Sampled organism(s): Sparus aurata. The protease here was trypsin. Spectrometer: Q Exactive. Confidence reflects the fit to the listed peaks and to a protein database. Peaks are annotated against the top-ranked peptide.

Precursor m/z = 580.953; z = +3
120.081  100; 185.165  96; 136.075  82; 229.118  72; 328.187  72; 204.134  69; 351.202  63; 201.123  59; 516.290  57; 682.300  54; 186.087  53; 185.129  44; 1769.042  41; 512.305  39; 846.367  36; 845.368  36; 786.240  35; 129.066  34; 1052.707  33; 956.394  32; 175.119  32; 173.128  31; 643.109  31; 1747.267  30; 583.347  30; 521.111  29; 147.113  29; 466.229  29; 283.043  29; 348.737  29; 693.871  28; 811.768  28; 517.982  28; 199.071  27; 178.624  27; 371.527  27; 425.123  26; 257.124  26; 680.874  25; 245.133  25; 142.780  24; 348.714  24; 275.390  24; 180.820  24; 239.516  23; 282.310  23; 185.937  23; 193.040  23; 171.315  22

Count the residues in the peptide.
16 residues long.

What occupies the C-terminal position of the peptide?
K = lysine.

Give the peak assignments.
m/z 120.081: Imm-F
m/z 136.075: Imm-Y
m/z 147.113: y1
m/z 185.165: a2
m/z 204.134: y2
m/z 257.124: int AGQ
m/z 328.187: b3
m/z 351.202: y3
m/z 466.229: y4
m/z 512.305: b5
m/z 583.347: b6
m/z 682.300: y6
m/z 845.368: y7
m/z 846.367: y7 13C
m/z 956.394: y8-NH3

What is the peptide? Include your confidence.
LVDLAAGQQYSEDFGK
Reliability: fairly high

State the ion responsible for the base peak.
The peak at m/z 120.081 is Imm-F: the immonium ion of phenylalanine.

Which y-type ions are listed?
y1, y2, y3, y4, y6 and y7.